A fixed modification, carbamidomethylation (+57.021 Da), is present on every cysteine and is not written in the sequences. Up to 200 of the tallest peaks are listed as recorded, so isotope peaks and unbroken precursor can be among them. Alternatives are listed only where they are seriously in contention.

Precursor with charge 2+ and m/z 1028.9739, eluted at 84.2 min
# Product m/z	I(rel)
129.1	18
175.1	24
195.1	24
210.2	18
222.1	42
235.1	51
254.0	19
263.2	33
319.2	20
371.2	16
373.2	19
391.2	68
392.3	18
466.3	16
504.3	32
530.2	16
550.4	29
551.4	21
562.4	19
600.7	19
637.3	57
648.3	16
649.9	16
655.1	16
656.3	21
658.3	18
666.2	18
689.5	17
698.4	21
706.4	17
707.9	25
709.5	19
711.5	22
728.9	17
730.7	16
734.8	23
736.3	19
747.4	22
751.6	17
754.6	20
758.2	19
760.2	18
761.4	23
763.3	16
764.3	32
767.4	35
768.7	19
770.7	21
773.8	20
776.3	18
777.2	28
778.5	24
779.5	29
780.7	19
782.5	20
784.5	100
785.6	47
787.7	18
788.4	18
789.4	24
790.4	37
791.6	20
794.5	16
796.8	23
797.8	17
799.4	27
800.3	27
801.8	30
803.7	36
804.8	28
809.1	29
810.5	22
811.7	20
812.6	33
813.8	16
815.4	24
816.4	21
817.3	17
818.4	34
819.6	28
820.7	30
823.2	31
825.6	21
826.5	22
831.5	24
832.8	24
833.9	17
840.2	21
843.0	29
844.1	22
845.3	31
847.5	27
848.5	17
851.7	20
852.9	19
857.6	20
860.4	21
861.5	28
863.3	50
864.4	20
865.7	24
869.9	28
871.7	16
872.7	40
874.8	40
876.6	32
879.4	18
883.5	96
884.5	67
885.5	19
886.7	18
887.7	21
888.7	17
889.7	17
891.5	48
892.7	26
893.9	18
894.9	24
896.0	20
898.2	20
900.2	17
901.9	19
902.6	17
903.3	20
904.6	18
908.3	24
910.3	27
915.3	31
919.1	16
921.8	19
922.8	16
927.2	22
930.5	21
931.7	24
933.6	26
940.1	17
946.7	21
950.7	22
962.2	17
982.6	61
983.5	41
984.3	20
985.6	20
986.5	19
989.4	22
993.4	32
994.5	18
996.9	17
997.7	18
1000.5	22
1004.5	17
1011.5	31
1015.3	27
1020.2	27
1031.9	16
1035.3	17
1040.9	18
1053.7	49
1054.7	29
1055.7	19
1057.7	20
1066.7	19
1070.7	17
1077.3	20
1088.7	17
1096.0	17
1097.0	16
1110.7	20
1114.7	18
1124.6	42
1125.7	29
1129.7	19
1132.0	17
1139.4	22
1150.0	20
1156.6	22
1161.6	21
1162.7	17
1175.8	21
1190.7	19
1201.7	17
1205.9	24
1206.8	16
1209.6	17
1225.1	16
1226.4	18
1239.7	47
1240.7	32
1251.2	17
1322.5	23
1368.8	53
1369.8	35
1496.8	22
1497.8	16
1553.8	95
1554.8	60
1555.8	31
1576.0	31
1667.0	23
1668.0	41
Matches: {"DFQLGQEDAAVVFSCASGR": 0.99}
Modifications: only the fixed ones
Elemental formula: C87H133N25O31S
Precursor mass error: +0.6 ppm
Source protein: Transmembrane protein (TGME49_311230, A0A125YPQ0)
Protein positions: 2033-2051
Order not shown by the fragments: D1-F2, S17-G18
Labelled peaks: 784.5 y7 | 883.5 y8 | 1553.8 y15 | 391.2 b3 | 884.5 y8 M+1 | 982.6 y9 | 1554.8 y15 M+1 | 637.3 y6 | 1368.8 y13 | 235.1 a2 | 1053.7 y10 | 1239.7 y12 | 785.6 y7 M+1 | 1124.6 y11 | 983.5 y9 M+1 | 1668.0 b15 | 1369.8 y13 M+1 | 818.4 b7 | 263.2 b2 | 1240.7 y12 M+1 | 504.3 b4 | 550.4 y5 | 1125.7 y11 M+1 | 1054.7 y10 M+1 | 1020.2 precursor-H2O++ | 933.6 b8 | 175.1 y1 | 1667.0 y16 | 1156.6 b11-H2O | 1496.8 y14 | 1057.7 b10-H2O | 319.2 y3 | 373.2 b3-H2O or y4-NH3 | 392.3 b3 M+1 | 1004.5 b9 | 689.5 b6 | 1497.8 y14 M+1

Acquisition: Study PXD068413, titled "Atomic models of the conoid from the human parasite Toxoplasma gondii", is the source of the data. Derived from Toxoplasma gondii. Proteins were proteolysed with trypsin. The experiment used Orbitrap Eclipse as its mass spectrometer. Fragment masses are of low resolution, good to about 0.5 m/z.